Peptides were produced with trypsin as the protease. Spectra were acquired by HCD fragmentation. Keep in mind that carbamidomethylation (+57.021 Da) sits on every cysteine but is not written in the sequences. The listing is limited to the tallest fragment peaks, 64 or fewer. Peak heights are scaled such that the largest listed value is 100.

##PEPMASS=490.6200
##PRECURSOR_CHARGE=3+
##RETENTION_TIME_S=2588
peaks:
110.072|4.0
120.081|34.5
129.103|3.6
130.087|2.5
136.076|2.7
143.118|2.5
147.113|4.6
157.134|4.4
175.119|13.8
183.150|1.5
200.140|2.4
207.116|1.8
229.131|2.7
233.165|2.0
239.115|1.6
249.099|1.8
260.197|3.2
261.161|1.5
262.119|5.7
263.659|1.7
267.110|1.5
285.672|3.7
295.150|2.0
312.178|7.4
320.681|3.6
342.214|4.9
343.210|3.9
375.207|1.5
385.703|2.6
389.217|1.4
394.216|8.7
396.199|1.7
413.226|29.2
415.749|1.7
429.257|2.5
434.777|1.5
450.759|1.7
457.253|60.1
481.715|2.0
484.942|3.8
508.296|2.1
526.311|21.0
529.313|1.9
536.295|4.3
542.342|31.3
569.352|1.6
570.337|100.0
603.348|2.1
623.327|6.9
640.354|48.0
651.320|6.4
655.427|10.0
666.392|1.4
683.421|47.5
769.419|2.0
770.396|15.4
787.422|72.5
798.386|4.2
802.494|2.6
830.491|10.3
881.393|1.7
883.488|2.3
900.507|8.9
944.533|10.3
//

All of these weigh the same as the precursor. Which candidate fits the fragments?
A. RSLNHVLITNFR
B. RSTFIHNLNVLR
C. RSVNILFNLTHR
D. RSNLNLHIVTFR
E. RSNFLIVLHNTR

Candidate C. The b and y ion matches total 1 for A, 1 for B, 23 for C, 1 for D and 5 for E.

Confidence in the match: 0.90
Fragment matches:
- 110.072: immonium H
- 120.081: immonium F
- 175.119: y1
- 207.116: y3++
- 229.131: b4++
- 233.165: LF-CO internal
- 239.115: TH internal
- 261.161: LF internal
- 262.119: FN internal
- 263.659: y4++
- 285.672: b5++
- 295.150: y2-NH3
- 312.178: y2
- 320.681: y5++
- 342.214: b6++
- 343.210: b3
- 385.703: y6-NH3++
- 394.216: y6++
- 396.199: y3-NH3
- 413.226: y3
- 415.749: b7++
- 429.257: a4
- 450.759: y7++
- 457.253: b4
- 484.942: parent-NH3+++
- 508.296: y4-H2O
- 526.311: y4
- 529.313: b9++
- 542.342: a5
- 570.337: b5
- 623.327: y5-NH3
- 640.354: y5
- 655.427: a6
- 666.392: b6-NH3
- 683.421: b6
- 769.419: y6-H2O
- 770.396: y6-NH3
- 787.422: y6
- 802.494: a7
- 830.491: b7
- 883.488: y7-NH3
- 900.507: y7
- 944.533: b8